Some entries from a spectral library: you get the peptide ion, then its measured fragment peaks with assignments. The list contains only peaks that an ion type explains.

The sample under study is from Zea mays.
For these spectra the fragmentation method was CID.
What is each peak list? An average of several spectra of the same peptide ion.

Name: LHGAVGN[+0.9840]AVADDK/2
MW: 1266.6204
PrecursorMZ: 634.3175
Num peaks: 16
223.149 478 a2
251.144 416 b2
308.166 280 b3
379.201 237 b4
448.196 167 y4
478.275 170 b5
552.733 168 b12-17^2
577.771 925 y12^2
625.299 287 parent-18^2
625.812 179 parent-17^2
650.315 146 b7
790.352 221 y8
820.423 190 b9
889.407 336 y9
1006.486 137 b11
1017.464 999 y11
Certainty: 99%

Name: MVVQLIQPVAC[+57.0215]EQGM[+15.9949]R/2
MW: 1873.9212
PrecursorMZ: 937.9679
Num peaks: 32
231.112 38 b2
330.177 62 b3
341.213 68 internal-VQL
440.278 59 internal-VVQL
454.293 54 internal-VQLI
458.235 319 b4
483.283 74 internal-QLIQ
543.322 104 a5
554.290 74 b5-17
571.317 792 b5
636.270 60 y5
656.405 103 a6
667.371 49 b6-17
684.400 731 b6
764.861 34 y13-17^2
773.369 136 y13^2
784.466 50 a7
795.438 71 b7-17
796.295 143 y6
812.457 628 b7
822.900 96 y14^2
867.332 215 y7
929.442 89 parent-17^2
966.395 42 y8
999.451 133 y9-64
1008.576 69 b9
1063.450 999 y9
1127.508 52 y10-64
1174.482 58 y10-17
1191.508 469 y10
1304.590 184 y11
1417.679 55 y12
Certainty: 99%

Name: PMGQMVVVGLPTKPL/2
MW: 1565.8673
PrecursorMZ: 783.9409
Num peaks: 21
229.154 329 y2
357.242 271 y3
414.171 217 b4
545.216 328 b5
555.341 999 y5
616.287 189 a6
644.277 891 b6
661.351 344 b13-17^2
725.443 727 y7
743.349 543 b7
744.344 316 b7 isotope
775.417 207 parent-17^2
824.509 316 y8
842.414 632 b8
899.432 211 b9
923.580 661 y9
984.516 353 a10
1012.521 628 b10
1022.648 253 y10
1023.648 324 y10 isotope
1338.764 167 y13
Certainty: 99%